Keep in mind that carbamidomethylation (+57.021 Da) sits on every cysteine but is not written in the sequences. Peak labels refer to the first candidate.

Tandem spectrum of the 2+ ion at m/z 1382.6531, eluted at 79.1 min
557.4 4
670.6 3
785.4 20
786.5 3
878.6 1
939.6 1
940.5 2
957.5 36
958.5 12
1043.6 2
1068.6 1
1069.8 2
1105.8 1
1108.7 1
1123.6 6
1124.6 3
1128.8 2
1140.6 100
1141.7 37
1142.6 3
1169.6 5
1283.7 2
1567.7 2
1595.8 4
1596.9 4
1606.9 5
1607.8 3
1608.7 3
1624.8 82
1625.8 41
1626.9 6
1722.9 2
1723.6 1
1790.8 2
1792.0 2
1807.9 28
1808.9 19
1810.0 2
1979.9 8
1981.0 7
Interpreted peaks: y6 = 785.4; y8 +GD = 957.5; y10 +PD = 1169.6; y14 = 1624.8; b5 = 557.4; b6 +I = 670.6; b11 = 1140.6; b15 = 1595.8; b17 +PD = 1807.9; y8-NH3 = 940.5; y14-H2O = 1606.9; y15-NH3 = 1722.9; b11-NH3 = 1123.6; b17-NH3 = 1790.8; y6 M+1 = 786.5; y8 M+1 = 958.5; b11-NH3 M+1 = 1124.6; b11 M+1 = 1141.7; b15 M+1 = 1596.9; y14 M+1 = 1625.8; b17-NH3 M+1 = 1792.0; b17 M+1 = 1808.9
Proposed peptide: GRTLEIPGNSDPNMIPDGDFNSYVR
Reliability: strong
PTMs: none | Molecular formula: C118H182N34O41S | Monoisotopic mass: 2763.2922 Da | Error: -0.2 ppm | Explained intensity: 90% | Cleavages seen: 6 of 24 | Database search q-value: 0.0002 | Residues the ladder does not order: G1-E5, P7-D11, P12-I15, P16-D17, G18-D19, F20-R25

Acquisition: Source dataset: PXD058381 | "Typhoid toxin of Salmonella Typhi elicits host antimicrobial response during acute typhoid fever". Derived from Homo sapiens. Sample conditions: material: blood plasma, immunodepleted of 14 abundant proteins. Protease: trypsin. Tandem mass spectra were obtained on LTQ Orbitrap Elite by means of CID fragmentation. Expect fragment mass errors of up to 0.5 m/z.